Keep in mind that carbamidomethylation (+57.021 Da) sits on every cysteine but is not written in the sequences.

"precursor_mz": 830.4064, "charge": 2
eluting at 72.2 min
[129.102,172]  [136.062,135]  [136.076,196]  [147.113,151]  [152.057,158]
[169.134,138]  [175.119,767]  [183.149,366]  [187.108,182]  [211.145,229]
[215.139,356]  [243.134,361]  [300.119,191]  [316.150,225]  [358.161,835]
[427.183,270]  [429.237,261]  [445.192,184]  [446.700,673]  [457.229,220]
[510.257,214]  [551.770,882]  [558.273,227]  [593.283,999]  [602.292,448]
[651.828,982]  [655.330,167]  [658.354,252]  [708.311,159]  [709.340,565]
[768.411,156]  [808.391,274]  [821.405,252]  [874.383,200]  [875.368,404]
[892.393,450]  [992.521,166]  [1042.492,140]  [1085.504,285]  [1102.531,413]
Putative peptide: unidentified

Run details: The study's record names Caenorhabditis elegans and Homo sapiens. Enzymatic digestion was performed using trypsin. Spectra were recorded on Q Exactive HF using HCD fragmentation.